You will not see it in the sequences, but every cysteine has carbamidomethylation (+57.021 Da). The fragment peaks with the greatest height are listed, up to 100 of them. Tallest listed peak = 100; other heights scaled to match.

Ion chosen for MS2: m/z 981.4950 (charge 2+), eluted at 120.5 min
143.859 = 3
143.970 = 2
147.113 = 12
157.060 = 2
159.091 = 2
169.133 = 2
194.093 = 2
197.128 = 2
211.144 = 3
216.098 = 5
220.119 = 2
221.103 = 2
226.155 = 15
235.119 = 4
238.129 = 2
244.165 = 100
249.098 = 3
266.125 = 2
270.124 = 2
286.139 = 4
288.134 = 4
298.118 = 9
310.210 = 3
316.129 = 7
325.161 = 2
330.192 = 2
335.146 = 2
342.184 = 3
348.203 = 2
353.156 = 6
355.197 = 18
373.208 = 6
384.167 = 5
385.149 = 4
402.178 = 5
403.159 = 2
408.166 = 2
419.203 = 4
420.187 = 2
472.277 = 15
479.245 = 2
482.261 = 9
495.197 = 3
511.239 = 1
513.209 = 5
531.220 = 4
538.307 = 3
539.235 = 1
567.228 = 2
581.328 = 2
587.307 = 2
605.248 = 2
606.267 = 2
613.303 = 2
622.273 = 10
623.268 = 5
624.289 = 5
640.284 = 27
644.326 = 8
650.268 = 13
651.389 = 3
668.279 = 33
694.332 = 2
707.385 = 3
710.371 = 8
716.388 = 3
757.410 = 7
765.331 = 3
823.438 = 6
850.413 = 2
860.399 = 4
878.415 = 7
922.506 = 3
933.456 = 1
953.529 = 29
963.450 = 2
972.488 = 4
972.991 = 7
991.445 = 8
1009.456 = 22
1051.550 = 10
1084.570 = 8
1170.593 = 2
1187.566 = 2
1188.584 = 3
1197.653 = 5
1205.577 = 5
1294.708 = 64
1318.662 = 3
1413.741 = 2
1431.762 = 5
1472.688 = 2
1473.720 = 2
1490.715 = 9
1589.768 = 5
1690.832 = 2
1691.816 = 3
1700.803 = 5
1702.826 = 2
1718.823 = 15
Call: EWSQHPLMPVLGDVEPK
Reliability: 99%
Modifications: none | Calculated mass: 1960.9717 Da | Precursor error: +1.9 ppm | Explained intensity: 84% | Cleavages seen: 14 of 16 | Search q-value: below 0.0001 | Neutral mass: 1960.975 Da | Order not shown by the fragments: E1-W2, P9-V10
Peaks accounted for:
147.11,y1
159.09,imm. W
169.13,int(PV-CO)
197.13,int(PV)
211.14,int(PL)
216.10,int(SQ)
226.16,y2-H2O
235.12,int(HP)
238.13,int(QH-CO)
244.17,y2
266.13,int(QH)
286.14,int(LGD)
288.13,a2
298.12,b2-H2O
310.21,int(PVL)
316.13,b2
335.15,int(SQH-H2O)
342.18,int(PLM)
348.20,int(HPL)
353.16,int(SQH)
355.20,y3-H2O
373.21,y3
384.17,int(WSQ-H2O)
385.15,b3-H2O
402.18,int(WSQ)
403.16,b3
472.28,y4
479.25,int(HPLM)
482.26,int(PVLGD)
513.21,b4-H2O
531.22,b4
538.31,int(PLMPV)
539.24,int(WSQH)
581.33,int(PVLGDV)
587.31,y5
640.28,a5
644.33,y6
650.27,b5-H2O
651.39,int(PLMPVL)
668.28,b5
707.39,y13-H2O^2
716.39,y13^2
757.41,y7
765.33,b6
860.40,b7-H2O
878.42,b7
953.53,y9
972.49,precursor-H2O^2
972.99,precursor-H2O^2 iso1
991.45,b8-H2O
1009.46,b8
1084.57,y10
1187.57,b10-H2O
1197.65,y11
1205.58,b10
1294.71,y12
1318.66,b11
1431.76,y13
1472.69,b13-H2O
1490.72,b13
1589.77,b14
1690.83,a15
1700.80,b15-H2O
1718.82,b15

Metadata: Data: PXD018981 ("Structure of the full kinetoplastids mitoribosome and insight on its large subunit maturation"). The study covers Leishmania tarentolae and Trypanosoma cruzi cruzi. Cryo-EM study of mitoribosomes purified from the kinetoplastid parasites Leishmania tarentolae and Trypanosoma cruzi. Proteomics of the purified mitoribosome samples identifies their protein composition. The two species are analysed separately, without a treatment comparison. Proteins were cut into peptides with trypsin. Fragmentation was carried out by HCD, with Q Exactive as the instrument.